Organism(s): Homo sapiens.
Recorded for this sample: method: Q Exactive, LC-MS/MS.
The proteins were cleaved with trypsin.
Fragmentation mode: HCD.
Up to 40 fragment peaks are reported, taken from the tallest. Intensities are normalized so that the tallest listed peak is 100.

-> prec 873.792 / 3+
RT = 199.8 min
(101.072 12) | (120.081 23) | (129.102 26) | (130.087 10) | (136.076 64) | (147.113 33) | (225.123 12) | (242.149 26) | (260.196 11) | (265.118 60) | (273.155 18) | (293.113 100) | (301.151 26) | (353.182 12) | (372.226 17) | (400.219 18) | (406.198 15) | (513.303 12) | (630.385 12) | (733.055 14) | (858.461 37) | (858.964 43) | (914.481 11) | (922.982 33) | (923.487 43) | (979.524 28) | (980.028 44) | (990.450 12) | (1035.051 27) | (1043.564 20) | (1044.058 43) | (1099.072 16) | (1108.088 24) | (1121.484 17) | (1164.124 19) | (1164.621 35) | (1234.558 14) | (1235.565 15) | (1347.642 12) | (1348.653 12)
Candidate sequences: {"YELQQLEGSSDRILELDQELIK": 0.90}
Chemical formula: C114H187N29O41
Monoisotopic mass: 2618.3439 Da
From protein: DNA repair protein RAD50 (RAD50, Q92878)
Organism: Homo sapiens
Neutral mass: 2618.354 Da
Residues the ladder does not order: Y1-E2, G8-D17, Q18-L20
Marked peaks:
(101.072 12) imm(Q) | (120.081 23) unknown | (129.102 26) y(1)-H2O | (130.087 10) y(1)-NH3 | (136.076 64) imm(Y) | (147.113 33) y(1) | (225.123 12) unknown | (242.149 26) int. LQ | (260.196 11) y(2) | (265.118 60) a(2) | (273.155 18) unknown | (293.113 100) b(2) | (301.151 26) unknown | (353.182 12) unknown | (372.226 17) unknown | (400.219 18) unknown | (406.198 15) b(3) | (513.303 12) unknown | (630.385 12) y(5) | (733.055 14) unknown | (858.461 37) y(15)^2 | (858.964 43) y(15)^2 iso1 | (914.481 11) unknown | (922.982 33) y(16)^2 | (923.487 43) y(16)^2 iso1 | (979.524 28) y(17)^2 | (980.028 44) y(17)^2 iso1 | (990.450 12) unknown | (1035.051 27) y(18)-NH3^2 | (1043.564 20) y(18)^2 | (1044.058 43) y(18)^2 iso1 | (1099.072 16) y(19)-NH3^2 | (1108.088 24) unknown | (1121.484 17) unknown | (1164.124 19) y(20)^2 | (1164.621 35) y(20)^2 iso1 | (1234.558 14) unknown | (1235.565 15) unknown | (1347.642 12) unknown | (1348.653 12) unknown